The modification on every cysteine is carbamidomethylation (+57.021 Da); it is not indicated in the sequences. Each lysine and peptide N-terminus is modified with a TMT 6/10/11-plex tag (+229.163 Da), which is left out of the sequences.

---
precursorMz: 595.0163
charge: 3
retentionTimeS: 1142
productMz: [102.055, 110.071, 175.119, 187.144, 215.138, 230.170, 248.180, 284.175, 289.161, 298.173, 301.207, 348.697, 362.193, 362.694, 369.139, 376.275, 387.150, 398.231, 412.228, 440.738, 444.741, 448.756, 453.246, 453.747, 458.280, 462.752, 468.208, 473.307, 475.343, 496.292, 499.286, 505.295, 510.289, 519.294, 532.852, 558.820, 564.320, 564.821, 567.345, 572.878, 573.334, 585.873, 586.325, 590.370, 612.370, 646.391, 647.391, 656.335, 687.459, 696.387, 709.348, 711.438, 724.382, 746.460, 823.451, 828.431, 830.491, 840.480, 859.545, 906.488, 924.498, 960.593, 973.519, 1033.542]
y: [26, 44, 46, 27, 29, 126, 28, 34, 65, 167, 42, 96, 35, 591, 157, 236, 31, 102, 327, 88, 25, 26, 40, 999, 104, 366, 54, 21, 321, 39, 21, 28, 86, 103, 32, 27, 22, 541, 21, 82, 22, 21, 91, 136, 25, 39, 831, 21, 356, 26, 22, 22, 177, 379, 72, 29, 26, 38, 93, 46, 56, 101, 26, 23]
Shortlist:
1. VEHEVTLVGDVK (near certain, 99%)
Mods: only the fixed ones
Chemical formula: C74[13C]8H137N17[15N]2O24
Mass error: -1.2 ppm
Matched intensity: 69%
Bonds covered: 10 of 11
Taxon: Chaetomium thermophilum
Neutral mass: 1782.027 Da
Order not fixed by the main ion series: V1-E2
Peaks accounted for:
| m/z | ion |
|---|---|
| 376.275 | y1 |
| 475.343 | y2 |
| 590.370 | y3 |
| 647.391 | y4 |
| 746.460 | y5 |
| 859.545 | y6 |
| 960.593 | y7 |
| 458.280 | b2 |
| 298.173 | b3^2 |
| 724.382 | b4 |
| 362.694 | b4^2 |
| 823.451 | b5 |
| 412.228 | b5^2 |
| 924.498 | b6 |
| 462.752 | b6^2 |
| 519.294 | b7^2 |
| 906.488 | b6-18 |
| 453.747 | b6-18^2 |
| 510.289 | b7-18^2 |
| 567.345 | a3 |
| 696.387 | a4 |
| 187.144 | internal TL-28 |
| 215.138 | internal TL |
| 102.055 | immonium E |
| 110.071 | immonium H |
| 230.170 | intact tag |

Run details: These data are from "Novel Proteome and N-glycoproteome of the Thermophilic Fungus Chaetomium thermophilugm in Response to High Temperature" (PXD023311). Species: Thermochaetoides thermophila. Sample conditions: strain: CGMCC 3.17990; material: mycelium; medium: CCM medium; time: 3 days growth; temperature: 30, 50 and 55 °C mixed in one TMT set; fraction: 10. The proteins underwent trypsin digestion. Instrument and fragmentation method: Q Exactive Plus, HCD.